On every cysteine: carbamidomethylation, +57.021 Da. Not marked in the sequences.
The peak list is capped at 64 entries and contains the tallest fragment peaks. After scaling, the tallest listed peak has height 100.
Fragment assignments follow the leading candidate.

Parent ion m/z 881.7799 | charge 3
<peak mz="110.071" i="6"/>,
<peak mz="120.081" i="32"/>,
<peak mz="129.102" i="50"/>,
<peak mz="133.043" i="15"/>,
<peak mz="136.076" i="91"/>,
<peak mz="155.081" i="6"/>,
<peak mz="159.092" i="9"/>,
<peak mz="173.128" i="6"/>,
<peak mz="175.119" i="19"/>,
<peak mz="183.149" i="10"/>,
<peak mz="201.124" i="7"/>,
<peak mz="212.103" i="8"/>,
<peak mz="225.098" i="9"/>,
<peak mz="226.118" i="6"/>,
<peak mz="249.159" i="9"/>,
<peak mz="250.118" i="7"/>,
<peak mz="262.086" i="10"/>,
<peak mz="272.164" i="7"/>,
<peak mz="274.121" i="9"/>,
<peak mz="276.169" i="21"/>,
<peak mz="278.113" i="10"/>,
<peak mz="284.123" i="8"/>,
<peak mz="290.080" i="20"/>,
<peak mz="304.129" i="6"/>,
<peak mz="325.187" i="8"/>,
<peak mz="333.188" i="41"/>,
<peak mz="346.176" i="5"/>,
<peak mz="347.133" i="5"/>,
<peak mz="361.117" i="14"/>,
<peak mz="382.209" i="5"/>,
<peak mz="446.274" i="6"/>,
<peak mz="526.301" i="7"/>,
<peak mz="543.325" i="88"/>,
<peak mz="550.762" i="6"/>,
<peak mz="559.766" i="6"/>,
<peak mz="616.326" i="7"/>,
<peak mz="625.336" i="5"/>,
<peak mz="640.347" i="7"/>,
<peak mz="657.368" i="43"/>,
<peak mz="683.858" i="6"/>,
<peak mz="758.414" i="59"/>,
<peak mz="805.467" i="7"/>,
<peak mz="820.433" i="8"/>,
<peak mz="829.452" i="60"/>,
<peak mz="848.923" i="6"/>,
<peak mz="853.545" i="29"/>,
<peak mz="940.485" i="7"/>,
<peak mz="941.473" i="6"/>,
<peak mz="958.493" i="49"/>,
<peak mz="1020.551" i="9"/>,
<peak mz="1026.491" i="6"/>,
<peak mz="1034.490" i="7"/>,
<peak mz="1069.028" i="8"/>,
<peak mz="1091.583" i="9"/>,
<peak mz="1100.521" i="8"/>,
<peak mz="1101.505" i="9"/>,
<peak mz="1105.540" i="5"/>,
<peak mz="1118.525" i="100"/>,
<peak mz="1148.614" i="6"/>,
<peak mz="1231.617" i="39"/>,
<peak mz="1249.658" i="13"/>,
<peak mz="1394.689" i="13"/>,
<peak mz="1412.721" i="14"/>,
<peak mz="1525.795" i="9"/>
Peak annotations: y10 1118.525, imm. Y 136.076, b5 543.325, y8 829.452, y7 758.414, y9 958.493, b6 657.368, b3 333.188, y11 1231.617, imm. F 120.081, b2 276.169, int. CE 290.080, y1 175.119, imm. C(cam) 133.043, b13 1412.721, int. CEA 361.117, b12 1249.658, y12 1394.689, int. NY 278.113, int. CE-CO 262.086, b10 1091.583, b14 1525.795, b9 1020.551, int. IC 274.121, y10-NH3 1101.505, b7 820.433, y10-H2O 1100.521, int. PIN 325.187, int. NP 212.103, int. SL 201.124, b12-H2O^2+ 616.326, b5^2+ 272.164, b6-NH3 640.347, b5-NH3 526.301, y9-H2O 940.485, int. NY-CO 250.118, y9-NH3 941.473, y4 446.274, int. GP 155.081, int. SL-CO 173.128, y10^2+ 559.766, y10-H2O^2+ 550.762, b11 1148.614, b12^2+ 625.336, int. GPIN 382.209
Candidates:
- FKGPINYSLAGTYICEATNPIGTR (confidence 0.95)
Modifications: only the fixed ones
Theoretical neutral mass: 2642.3163 Da
Mass error: +0.6 ppm
Neutral mass: 2642.318 Da
Residues the ladder does not order: F1-K2, P4-I5, S8-L9, T18-P20, I21-T23

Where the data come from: Species sampled: Homo sapiens. The sample: material: urine; clinical group: healthy; extract: protein fraction (ultrafiltration retentate, digested); fraction: fraction 6; method: LC-MS/MS, Q Exactive. Precursors were fragmented using HCD.